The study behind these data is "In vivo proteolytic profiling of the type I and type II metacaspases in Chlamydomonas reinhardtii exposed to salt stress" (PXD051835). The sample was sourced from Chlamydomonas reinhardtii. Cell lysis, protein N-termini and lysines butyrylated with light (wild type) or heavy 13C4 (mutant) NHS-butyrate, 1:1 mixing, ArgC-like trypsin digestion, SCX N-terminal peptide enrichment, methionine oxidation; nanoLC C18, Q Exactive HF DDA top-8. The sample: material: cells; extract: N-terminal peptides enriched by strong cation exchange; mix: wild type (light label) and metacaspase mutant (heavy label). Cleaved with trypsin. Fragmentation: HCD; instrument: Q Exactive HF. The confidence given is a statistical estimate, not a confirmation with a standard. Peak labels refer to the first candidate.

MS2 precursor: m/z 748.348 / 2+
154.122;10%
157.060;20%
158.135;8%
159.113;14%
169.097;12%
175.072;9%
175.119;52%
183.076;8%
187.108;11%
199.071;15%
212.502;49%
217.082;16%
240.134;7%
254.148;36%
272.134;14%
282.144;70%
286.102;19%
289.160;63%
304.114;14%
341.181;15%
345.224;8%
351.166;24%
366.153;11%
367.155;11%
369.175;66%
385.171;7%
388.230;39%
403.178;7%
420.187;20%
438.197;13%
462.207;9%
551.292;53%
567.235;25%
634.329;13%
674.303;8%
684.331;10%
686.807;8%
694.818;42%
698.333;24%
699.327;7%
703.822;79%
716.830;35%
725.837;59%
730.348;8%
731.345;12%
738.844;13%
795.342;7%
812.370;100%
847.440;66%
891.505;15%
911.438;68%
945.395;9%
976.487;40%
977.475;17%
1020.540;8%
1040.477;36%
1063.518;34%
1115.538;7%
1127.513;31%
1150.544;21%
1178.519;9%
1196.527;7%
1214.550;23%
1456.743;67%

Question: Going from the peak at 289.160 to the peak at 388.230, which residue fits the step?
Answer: The difference is 99.070, which corresponds to valine (V), residue mass 99.068.

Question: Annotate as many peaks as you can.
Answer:
- 175.119: y(1)
- 289.160: y(2)
- 388.230: y(3)
- 551.292: y(4)
- 698.333: y(5)
- 812.370: y(6)
- 911.438: y(7)
- 1040.477: y(8)
- 1127.513: y(9)
- 1214.550: y(10)
- 183.076: b(2)
- 282.144: b(3)
- 369.175: b(4)
- 945.395: b(9)
- 272.134: y(2)-NH3
- 634.329: y(5)-CH4SO
- 795.342: y(6)-NH3
- 847.440: y(7)-CH4SO
- 976.487: y(8)-CH4SO
- 1063.518: y(9)-CH4SO
- 1150.544: y(10)-CH4SO
- 1196.527: y(10)-H2O
- 351.166: b(4)-H2O
- 438.197: b(5)-H2O
- 567.235: b(6)-H2O
- 254.148: a(3)
- 341.181: a(4)
- 157.060: internal SS-H2O
- 159.113: internal VS-CO
- 169.097: internal VS-H2O
- 175.072: internal SS
- 187.108: internal VS
- 199.071: internal SE-H2O
- 217.082: internal SE
- 286.102: internal SSE-H2O
- 304.114: internal SSE
- 403.178: internal VSSE

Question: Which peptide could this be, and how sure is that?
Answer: [-17.0265]-QAVSSEVNM[+15.9949]YVNR 99%

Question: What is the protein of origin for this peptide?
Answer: Corrinoid adenosyltransferase MMAB (CHLRE_01g005850v5, A0A2K3E513), residues 147 to 159.

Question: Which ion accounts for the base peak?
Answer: At m/z 812.370 the ion is y(6), which denotes the last 6 residues (NMYVNR), charge 1+.

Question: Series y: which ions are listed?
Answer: y1, y2, y3, y4, y5, y6, y7, y8, y9 and y10.

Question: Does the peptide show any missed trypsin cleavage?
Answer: No, none.